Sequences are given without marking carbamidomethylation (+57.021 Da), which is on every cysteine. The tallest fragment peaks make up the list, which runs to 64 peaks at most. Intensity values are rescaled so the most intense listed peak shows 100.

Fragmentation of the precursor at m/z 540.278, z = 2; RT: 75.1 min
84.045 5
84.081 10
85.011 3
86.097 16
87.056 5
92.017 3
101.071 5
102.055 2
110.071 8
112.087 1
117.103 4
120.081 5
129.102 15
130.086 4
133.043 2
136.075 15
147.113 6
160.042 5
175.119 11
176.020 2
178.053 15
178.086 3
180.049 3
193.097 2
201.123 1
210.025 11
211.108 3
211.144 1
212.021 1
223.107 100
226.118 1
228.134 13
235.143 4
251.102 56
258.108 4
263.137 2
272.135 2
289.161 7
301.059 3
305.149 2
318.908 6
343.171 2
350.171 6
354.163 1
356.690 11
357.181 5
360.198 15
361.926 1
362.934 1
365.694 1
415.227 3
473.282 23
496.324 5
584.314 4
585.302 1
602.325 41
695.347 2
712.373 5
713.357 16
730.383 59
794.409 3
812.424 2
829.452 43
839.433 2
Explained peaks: 84.045 (immonium E-H2O), 86.097 (immonium L/I), 87.056 (immonium N), 101.071 (immonium Q), 102.055 (immonium E), 112.087 (immonium R-NH3), 136.075 (immonium Y), 175.119 (y1), 223.107 (a2), 228.134 (VQ internal), 235.143 (YV-CO internal), 251.102 (b2), 258.108 (QE internal), 263.137 (YV internal), 272.135 (y2-NH3), 289.161 (y2), 343.171 (y3-NH3), 350.171 (b3), 356.690 (y6-H2O++), 357.181 (y6-NH3++), 360.198 (y3), 365.694 (y6++), 415.227 (y7++), 473.282 (y4), 584.314 (y5-H2O), 585.302 (y5-NH3), 602.325 (y5), 712.373 (y6-H2O), 713.357 (y6-NH3), 730.383 (y6), 812.424 (y7-NH3), 829.452 (y7)
Peptide call: SYVQELANR
Confidence: 99%
Competing matches: none
Modifications: none; Chemical formula: C46H74N14O16; Calculated mass: 1078.5407 Da; Explained intensity: 78%; Protein's organism: Drosophila melanogaster; Residues the ladder does not order: S1-Y2

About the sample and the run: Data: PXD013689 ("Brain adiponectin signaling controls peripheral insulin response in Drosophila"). Biological source: Drosophila melanogaster. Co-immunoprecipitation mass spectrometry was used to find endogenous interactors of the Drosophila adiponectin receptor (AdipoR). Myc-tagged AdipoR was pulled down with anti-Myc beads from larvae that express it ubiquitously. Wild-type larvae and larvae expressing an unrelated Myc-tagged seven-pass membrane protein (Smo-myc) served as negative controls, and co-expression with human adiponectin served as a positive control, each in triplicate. Conditions of this sample: material: whole larvae lysate; extract: anti-Myc immunoprecipitation. Digestion enzyme: trypsin. Spectrometer: Q Exactive.